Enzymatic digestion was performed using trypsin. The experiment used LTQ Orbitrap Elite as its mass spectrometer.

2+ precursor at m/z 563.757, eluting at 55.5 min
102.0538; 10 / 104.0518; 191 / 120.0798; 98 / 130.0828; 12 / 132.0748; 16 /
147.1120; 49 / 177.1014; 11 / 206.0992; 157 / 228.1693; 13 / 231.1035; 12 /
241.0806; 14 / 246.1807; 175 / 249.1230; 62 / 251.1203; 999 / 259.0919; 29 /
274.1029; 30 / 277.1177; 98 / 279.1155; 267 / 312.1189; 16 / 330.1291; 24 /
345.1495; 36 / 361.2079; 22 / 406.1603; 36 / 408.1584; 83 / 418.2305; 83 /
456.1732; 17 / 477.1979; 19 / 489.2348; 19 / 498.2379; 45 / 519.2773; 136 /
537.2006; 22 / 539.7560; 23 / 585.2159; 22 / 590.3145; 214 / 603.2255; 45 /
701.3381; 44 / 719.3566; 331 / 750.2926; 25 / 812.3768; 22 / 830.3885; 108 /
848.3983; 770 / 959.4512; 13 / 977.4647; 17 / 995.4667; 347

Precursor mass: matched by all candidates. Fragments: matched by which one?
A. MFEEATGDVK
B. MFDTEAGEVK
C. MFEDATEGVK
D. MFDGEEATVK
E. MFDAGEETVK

Choice A (MFEEATGDVK). b and y ion matches: 13 for A, 6 for B, 8 for C, 6 for D and 6 for E.

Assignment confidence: near certain
Peak labels: 147.1120 [y1], 246.1807 [y2], 361.2079 [y3], 418.2305 [y4], 519.2773 [y5], 590.3145 [y6], 719.3566 [y7], 848.3983 [y8], 995.4667 [y9], 498.2379 [y9++], 279.1155 [b2], 408.1584 [b3], 537.2006 [b4], 228.1693 [y2-H2O], 830.3885 [y8-H2O], 977.4647 [y9-H2O], 489.2348 [y9-H2O++], 251.1203 [a2], 241.0806 [int(EE-H2O)], 249.1230 [int(FE-CO)], 259.0919 [int(EE)], 274.1029 [int(TGD)], 277.1177 [int(FE)], 312.1189 [int(EEA-H2O)], 330.1291 [int(EEA)], 406.1603 [int(FEE)], 477.1979 [int(FEEA)], 102.0538 [E immonium], 104.0518 [M immonium], 120.0798 [F immonium]